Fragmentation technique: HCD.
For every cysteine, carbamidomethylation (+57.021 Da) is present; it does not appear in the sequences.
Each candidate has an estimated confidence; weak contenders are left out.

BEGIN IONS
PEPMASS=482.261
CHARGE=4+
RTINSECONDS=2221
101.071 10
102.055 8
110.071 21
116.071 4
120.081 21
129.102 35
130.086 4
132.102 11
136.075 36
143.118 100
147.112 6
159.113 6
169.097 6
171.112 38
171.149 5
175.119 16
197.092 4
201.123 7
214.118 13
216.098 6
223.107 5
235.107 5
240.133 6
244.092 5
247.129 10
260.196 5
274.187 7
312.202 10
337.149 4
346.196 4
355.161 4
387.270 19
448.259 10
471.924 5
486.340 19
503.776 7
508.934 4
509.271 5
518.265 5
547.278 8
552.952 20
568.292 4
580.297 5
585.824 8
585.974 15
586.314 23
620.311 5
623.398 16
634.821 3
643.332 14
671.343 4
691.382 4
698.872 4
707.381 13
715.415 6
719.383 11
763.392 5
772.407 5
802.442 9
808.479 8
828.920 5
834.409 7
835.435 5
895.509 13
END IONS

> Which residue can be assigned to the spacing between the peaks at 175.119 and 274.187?
The separation is 99.068, consistent with valine (V) at residue mass 99.068.

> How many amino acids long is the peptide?
The peptide has 17 residues.

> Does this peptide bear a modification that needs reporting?
No reportable modification.

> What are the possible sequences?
{"AVVNEKDFQSGQHVIVR": "very strong, 99%"}

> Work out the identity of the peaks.
101.071 [imm(Q)] | 102.055 [imm(E)] | 110.071 [imm(H)] | 120.081 [imm(F)] | 143.118 [a2] | 171.112 [b2] | 175.119 [y1] | 214.118 [int(VN)] | 216.098 [int(QS)] | 244.092 [int(NE)] | 274.187 [y2] | 312.202 [y5^2] | 387.270 [y3] | 448.259 [y8^2] | 471.924 [y12^3] | 486.340 [y4] | 503.776 [y9-NH3^2] | 552.952 [y14^3] | 585.824 [y10^2] | 585.974 [y15^3] | 623.398 [y5] | 634.821 [y11-NH3^2] | 643.332 [y11^2] | 698.872 [y12-NH3^2] | 707.381 [y12^2] | 763.392 [y13-NH3^2] | 808.479 [y7] | 828.920 [y14^2] | 895.509 [y8]

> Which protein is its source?
Vesicle-fusing ATPase (NSF, P46459), residues 22 to 38.